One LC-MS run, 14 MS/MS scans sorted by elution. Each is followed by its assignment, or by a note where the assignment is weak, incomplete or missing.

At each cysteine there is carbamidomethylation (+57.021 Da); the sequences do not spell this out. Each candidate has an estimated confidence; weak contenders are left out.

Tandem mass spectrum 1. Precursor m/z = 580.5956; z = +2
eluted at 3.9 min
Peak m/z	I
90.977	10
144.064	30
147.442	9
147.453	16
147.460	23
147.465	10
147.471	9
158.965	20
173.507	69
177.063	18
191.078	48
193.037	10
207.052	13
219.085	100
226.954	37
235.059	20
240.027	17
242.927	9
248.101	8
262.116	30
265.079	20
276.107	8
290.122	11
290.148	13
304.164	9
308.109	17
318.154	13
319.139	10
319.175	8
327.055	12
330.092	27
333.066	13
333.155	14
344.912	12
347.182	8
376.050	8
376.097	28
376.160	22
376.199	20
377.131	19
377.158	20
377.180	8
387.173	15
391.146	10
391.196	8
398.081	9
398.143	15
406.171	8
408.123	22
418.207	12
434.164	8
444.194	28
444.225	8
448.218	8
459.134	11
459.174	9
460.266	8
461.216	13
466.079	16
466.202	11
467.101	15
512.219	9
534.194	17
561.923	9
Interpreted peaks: nothing assigned
Leading candidate: unassigned
Neutral mass: 1159.177 Da

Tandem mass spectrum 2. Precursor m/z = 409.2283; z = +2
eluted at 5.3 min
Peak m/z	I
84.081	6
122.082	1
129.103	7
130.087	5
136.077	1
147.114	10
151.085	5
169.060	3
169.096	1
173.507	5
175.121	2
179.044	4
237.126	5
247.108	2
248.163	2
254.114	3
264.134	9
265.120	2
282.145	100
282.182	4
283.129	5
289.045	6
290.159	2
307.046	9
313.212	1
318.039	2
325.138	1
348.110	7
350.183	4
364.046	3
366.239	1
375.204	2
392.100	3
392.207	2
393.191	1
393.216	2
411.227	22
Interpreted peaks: nothing assigned
Leading candidate: no confident match
Neutral mass: 816.442 Da

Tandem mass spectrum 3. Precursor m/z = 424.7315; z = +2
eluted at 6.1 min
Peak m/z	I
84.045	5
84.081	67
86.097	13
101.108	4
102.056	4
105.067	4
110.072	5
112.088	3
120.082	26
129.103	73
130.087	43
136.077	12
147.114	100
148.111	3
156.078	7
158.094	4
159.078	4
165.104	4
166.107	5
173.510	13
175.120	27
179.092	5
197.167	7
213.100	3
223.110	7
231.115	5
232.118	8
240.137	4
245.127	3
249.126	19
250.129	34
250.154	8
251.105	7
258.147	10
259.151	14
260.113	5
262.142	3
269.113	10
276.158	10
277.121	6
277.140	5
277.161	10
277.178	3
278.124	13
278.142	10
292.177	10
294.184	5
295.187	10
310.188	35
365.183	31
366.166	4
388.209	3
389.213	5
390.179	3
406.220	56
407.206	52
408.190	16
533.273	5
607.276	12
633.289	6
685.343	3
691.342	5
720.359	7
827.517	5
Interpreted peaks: nothing assigned
Leading candidate: none found
Neutral mass: 847.448 Da

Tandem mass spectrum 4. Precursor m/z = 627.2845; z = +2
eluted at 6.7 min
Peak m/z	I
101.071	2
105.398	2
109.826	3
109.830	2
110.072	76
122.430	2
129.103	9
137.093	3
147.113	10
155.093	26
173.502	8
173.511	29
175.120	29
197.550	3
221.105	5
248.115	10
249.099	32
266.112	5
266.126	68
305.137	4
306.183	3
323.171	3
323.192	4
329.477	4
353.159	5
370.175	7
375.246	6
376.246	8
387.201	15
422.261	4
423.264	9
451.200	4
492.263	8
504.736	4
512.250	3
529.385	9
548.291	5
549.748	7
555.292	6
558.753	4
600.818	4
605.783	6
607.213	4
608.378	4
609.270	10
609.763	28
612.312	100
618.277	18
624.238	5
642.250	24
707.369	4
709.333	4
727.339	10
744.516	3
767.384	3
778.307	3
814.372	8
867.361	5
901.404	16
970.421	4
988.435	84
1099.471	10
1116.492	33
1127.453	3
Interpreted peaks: nothing assigned
Leading candidate: no reliable match
Neutral mass: 1252.554 Da

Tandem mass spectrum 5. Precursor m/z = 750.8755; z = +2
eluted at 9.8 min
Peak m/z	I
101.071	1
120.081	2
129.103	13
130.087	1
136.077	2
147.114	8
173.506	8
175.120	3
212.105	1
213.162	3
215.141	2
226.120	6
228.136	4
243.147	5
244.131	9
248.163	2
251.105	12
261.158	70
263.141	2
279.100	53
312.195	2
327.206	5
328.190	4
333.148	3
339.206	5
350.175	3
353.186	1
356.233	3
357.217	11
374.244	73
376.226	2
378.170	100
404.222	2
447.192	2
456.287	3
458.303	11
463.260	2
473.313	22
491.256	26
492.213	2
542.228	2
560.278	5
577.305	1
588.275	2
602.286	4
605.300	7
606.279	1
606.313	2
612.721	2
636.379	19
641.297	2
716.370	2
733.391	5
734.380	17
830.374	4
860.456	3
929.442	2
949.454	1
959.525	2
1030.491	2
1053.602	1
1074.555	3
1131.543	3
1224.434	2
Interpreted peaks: y1-H2O at 129.103, y1-NH3 at 130.087, y1 at 147.114, b5 at 542.228, y11^2 at 606.313, b6 at 641.297, y8 at 860.456, y9 at 959.525, y10 at 1074.555
Leading candidate: STTHDVGEISNNVK
Confidence: likely
Other contenders: STTHDVGEISNVNK (long shot)
These differ by one swap of neighbours.
Neutral mass: 1499.736 Da

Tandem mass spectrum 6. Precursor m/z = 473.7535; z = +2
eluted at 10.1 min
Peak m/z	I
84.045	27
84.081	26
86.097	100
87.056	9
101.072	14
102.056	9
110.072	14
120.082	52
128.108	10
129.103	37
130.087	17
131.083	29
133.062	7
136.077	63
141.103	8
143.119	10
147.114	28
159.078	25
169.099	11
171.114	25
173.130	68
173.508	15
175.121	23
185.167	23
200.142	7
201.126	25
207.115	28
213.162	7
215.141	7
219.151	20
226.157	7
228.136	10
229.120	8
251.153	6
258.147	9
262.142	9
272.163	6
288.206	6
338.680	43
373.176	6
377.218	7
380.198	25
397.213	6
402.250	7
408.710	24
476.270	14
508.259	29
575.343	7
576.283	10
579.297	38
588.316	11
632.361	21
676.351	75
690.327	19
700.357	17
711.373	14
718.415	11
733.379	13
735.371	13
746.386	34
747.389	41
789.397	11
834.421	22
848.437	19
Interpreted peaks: immonium L/I at 86.097, immonium N at 87.056, a2 at 173.130, y1 at 175.121, b2 at 201.126, internal LSA at 272.163, y2 at 288.206, y3 at 402.250, y5 at 588.316, y7 at 746.386
Leading candidate: SLSAADNIR
Confidence: toss-up
Neutral mass: 945.492 Da

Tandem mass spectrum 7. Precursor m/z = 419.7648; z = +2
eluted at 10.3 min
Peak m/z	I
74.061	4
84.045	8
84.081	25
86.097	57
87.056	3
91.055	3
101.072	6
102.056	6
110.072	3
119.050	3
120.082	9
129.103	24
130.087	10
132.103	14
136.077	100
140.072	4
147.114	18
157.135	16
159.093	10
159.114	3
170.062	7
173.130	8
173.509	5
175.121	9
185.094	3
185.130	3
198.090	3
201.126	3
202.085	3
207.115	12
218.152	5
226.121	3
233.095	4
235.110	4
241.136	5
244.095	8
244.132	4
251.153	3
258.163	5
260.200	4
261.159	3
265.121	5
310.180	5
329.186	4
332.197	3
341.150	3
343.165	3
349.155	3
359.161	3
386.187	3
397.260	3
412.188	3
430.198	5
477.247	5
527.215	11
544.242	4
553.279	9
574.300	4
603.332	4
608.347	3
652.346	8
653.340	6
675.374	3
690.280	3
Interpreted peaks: immonium K-NH3 at 84.081, immonium L/I at 86.097, immonium H at 110.072, y1-H2O at 129.103, y1-NH3 at 130.087, y1 at 147.114, b3-H2O at 198.090, y2 at 260.200, b4 at 329.186, y3 at 397.260
Leading candidate: GSAIIHLK
Confidence: toss-up
Neutral mass: 837.515 Da

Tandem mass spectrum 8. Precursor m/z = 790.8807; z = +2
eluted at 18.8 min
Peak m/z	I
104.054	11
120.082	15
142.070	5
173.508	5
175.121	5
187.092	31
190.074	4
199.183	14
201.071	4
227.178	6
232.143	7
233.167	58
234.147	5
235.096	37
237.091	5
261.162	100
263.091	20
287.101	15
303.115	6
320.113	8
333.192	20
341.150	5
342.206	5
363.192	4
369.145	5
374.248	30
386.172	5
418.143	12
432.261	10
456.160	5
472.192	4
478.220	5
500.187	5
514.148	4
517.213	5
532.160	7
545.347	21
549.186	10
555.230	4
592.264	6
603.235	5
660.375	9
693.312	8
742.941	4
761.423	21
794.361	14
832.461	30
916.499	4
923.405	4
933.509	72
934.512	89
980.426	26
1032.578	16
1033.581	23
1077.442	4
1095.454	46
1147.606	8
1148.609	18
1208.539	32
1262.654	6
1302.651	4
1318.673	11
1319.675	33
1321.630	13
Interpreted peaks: nothing assigned
Leading candidate: none found
Neutral mass: 1579.747 Da

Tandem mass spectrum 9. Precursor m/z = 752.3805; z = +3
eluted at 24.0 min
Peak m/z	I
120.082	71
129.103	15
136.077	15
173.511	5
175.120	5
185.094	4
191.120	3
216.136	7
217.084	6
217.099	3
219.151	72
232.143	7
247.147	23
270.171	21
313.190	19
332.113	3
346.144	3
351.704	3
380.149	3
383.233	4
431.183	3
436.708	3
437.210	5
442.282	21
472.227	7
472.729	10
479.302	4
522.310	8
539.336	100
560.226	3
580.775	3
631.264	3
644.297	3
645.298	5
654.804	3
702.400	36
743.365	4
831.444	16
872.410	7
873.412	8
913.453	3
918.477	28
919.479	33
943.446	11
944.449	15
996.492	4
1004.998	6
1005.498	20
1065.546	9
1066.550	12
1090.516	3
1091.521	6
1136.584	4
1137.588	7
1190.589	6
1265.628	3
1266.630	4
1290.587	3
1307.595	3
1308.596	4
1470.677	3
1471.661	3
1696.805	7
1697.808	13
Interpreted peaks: nothing assigned
Leading candidate: unidentified
Neutral mass: 2254.120 Da

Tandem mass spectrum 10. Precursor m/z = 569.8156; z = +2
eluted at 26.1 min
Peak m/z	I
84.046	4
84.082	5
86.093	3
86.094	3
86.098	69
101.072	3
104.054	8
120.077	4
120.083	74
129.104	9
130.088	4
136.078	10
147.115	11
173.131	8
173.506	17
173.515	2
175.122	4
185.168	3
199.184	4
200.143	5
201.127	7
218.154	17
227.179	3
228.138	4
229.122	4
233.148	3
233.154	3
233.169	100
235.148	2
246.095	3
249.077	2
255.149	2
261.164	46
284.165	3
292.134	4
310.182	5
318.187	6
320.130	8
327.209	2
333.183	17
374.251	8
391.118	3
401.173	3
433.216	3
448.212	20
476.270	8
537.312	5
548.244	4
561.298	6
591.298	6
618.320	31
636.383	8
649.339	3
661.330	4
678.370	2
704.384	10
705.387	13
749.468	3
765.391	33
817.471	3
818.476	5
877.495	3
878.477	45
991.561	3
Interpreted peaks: nothing assigned
Leading candidate: no confident match
Neutral mass: 1137.617 Da

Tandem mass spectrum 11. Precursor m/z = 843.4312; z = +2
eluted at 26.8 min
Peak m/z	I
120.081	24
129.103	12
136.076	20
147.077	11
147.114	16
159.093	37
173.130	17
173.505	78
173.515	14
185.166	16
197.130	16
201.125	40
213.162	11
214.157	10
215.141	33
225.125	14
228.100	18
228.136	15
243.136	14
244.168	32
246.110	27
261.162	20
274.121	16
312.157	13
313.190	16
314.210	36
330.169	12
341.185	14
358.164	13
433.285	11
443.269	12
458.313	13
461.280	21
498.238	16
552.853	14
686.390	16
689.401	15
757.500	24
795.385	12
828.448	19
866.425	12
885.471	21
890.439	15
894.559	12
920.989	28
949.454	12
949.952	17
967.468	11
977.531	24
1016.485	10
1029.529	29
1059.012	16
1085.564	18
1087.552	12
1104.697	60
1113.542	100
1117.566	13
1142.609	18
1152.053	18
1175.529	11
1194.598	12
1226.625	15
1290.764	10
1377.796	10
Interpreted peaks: y1-H2O at 129.103, y1 at 147.114, immonium W at 159.093, a2 at 215.141, b2-H2O at 225.125, b2 at 243.136, y2 at 244.168, a3 at 330.169, y3-NH3 at 341.185, b3 at 358.164, y6 at 686.390, y9 at 1029.529, y10 at 1142.609
Leading candidate: ELDWLDEVTLNNPK
Confidence: near certain
Monoisotopic mass: 1684.8308 Da | Source protein: Protein farnesyltransferase/geranylgeranyltransferase type-1 subunit alpha (RAM2, P29703) | Neutral mass: 1684.848 Da

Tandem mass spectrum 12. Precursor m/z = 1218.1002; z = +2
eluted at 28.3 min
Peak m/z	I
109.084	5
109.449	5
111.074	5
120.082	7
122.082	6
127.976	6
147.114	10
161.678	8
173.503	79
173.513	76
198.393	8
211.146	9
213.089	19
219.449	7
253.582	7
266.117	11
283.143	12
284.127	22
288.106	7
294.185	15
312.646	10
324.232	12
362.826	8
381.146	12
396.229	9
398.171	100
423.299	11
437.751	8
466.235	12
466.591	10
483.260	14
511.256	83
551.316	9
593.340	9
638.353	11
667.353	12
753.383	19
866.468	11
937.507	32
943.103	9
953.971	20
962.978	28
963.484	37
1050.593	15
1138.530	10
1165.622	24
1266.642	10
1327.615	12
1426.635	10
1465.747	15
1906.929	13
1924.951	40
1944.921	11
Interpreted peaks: nothing assigned
Leading candidate: unassigned
Neutral mass: 2434.186 Da

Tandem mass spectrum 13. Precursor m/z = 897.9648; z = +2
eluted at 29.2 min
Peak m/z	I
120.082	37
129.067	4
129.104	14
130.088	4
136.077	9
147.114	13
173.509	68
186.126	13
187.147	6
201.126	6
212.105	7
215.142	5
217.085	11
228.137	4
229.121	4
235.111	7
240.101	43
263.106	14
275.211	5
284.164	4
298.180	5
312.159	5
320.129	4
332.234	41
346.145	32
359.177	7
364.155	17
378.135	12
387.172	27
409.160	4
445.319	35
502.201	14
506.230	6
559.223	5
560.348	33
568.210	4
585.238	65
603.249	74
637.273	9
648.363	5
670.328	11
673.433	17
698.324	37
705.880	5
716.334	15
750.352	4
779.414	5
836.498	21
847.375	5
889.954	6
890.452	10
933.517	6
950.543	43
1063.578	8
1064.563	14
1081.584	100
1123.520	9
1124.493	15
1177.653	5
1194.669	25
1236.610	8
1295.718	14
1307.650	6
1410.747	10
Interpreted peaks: nothing assigned
Leading candidate: no peptide assigned
Neutral mass: 1793.915 Da

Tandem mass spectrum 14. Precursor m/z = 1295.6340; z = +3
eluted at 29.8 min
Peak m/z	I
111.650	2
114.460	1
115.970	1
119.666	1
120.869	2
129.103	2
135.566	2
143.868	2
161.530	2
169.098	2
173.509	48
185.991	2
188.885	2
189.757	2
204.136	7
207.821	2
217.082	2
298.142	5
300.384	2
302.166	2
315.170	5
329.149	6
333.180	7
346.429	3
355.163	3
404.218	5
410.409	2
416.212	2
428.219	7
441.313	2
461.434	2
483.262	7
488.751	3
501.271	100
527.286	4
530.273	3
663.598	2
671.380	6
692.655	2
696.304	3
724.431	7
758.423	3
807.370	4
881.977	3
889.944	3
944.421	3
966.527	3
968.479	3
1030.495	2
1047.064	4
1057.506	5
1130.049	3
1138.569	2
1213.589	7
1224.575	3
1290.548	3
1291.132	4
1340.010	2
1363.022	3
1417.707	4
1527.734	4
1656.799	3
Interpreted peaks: nothing assigned
Leading candidate: unknown
Neutral mass: 3883.880 Da

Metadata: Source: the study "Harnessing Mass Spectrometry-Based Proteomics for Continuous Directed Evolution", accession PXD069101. The sample was obtained from Saccharomyces cerevisiae. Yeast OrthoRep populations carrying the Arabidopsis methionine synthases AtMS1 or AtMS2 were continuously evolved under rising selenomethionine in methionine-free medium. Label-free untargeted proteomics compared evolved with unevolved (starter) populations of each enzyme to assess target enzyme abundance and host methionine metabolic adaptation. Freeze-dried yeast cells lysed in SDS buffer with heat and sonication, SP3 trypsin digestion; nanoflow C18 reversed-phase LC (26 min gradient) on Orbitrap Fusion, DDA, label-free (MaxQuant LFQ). Sample conditions: method: nano C18 LC, Orbitrap Fusion DDA, label-free. Digestion enzyme: trypsin. Peptides were fragmented with HCD.